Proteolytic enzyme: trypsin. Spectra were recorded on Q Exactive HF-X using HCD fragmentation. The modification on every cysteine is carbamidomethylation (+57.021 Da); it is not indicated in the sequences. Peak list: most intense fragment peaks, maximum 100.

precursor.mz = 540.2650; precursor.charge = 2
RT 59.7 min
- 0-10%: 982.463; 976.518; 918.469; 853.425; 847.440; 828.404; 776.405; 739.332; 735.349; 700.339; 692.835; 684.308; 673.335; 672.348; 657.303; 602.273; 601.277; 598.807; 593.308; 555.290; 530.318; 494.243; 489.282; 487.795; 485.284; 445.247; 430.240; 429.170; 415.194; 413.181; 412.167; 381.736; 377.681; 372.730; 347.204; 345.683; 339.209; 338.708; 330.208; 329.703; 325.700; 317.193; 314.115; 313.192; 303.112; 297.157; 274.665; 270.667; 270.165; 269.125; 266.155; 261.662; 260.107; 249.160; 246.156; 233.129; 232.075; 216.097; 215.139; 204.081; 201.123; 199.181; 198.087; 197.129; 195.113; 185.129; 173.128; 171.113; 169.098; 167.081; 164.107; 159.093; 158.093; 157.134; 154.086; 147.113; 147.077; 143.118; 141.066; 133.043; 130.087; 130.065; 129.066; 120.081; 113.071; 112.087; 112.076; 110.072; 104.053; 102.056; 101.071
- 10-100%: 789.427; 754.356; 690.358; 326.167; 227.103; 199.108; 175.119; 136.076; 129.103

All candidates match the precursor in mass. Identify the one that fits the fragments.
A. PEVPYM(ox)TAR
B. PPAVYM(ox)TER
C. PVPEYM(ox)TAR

A, which is PEVPYM(ox)TAR. b and y ions matched to peaks: 10 for A, 4 for B and 7 for C.

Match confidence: 99%
What each peak is:
ion	m/z
Imm-E	102.056
Imm-M	104.053
Imm-R-17	112.087
Imm-Y	136.076
y1-17	158.093
y1	175.119
int VP	197.129
a2	199.108
b2	227.103
y2	246.156
y6-64(2+)	345.683
y3	347.204
y6(2+)	377.681
y4-64	430.240
y4	494.243
y5-64	593.308
y5	657.303
y6-64	690.358
y6	754.356
y7-64	789.427
y7	853.425
y8-64	918.469
y8	982.463